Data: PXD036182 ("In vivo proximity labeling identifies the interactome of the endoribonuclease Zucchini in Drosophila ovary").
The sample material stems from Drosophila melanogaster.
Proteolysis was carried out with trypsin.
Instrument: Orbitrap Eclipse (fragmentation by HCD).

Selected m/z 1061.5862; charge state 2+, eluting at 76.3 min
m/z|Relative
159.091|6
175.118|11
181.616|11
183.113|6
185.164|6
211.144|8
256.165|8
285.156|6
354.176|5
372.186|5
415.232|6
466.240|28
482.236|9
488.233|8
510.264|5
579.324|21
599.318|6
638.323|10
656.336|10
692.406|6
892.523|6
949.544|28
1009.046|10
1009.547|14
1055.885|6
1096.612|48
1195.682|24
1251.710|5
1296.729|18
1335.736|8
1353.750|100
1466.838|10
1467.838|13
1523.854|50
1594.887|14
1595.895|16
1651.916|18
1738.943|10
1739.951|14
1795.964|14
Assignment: VGVAGSGAGIGTVFGSLIIGYAR, probability 99%
Modifications: none
Mass error: -0.2 ppm
Share of listed intensity explained: 83%
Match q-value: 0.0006
Neutral mass: 2121.158 Da
Termini: one end was not made by the enzyme
Stretches of unproven order: V1-V3, S16-L17, G20-A22
Peak annotations: 175.118 is y1 +R | 466.240 is y4 +GYA | 579.324 is y5 +I | 692.406 is y6 +I | 892.523 is y8 +SL | 949.544 is y9 +G | 1096.612 is y10 +F | 1195.682 is y11 +V | 1296.729 is y12 +T | 1353.750 is y13 +G | 1466.838 is y14 +I | 1523.854 is y15 +G | 1594.887 is y16 +A | 1651.916 is y17 +G | 1738.943 is y18 +S | 1795.964 is y19 +G | 256.165 is b3 +VGV | 599.318 is b8 | 656.336 is b9 +G | 1335.736 is y13-H2O | 510.264 is b7-H2O | 638.323 is b9-H2O | 285.156 is internal GVAG | 1467.838 is y14 M+1 | 1595.895 is y16 M+1 | 1739.951 is y18 M+1